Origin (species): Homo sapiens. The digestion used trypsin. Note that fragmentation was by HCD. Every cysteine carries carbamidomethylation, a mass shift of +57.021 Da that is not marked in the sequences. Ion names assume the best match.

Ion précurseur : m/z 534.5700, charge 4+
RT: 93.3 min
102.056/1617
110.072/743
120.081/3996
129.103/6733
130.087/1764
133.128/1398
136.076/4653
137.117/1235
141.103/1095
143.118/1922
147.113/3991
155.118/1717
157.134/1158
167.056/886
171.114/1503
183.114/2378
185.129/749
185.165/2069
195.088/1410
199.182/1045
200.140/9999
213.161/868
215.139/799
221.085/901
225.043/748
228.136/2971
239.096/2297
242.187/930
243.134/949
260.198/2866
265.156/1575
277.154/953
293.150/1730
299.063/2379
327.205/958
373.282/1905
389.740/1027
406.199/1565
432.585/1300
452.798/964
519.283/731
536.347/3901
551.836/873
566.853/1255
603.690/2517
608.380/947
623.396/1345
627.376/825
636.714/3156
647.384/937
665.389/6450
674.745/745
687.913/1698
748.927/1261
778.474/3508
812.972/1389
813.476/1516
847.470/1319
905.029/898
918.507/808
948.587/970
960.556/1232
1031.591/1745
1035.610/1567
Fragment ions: y1 +K at 147.11 | y2 +I at 260.20 | y3 +L at 373.28 | y4 +Y at 536.35 | y5 +E at 665.39 | y6 +L at 778.47 | y6++ at 389.74 | y8 +GL at 948.59 | y9 +S at 1035.61 | y13++ at 748.93 | y14++ +K at 812.97 | y16++ +AL at 905.03 | y16+++ at 603.69 | y17+++ +V at 636.71 | b2 +NL at 228.14 | b3 +V at 327.21 | y1-H2O at 129.10 | y1-NH3 at 130.09 | y2-H2O at 242.19 | y5-H2O at 647.38 | a2 at 200.14 | int. VA-CO at 143.12 | int. AL-CO at 157.13 | int. VA at 171.11 | int. AL at 185.13 | int. LV-CO at 185.17 | int. LV at 213.16 | int. LE-CO at 215.14 | int. LE at 243.13 | int. YL at 277.15 | int. LEY at 406.20 | int. LLEY at 519.28 | immonium E at 102.06 | immonium F at 120.08 | immonium Y at 136.08 | y14++ iso1 at 813.48
Shortlist:
* NLVALKADKFSGLLEYLIK 0.99
Monoisotopic mass: 2134.2402 Da
Cleavages seen: 12 of 18
Species: Homo sapiens
Residues the ladder does not order: N1-L2, A4-L5, A7-F10, G12-L13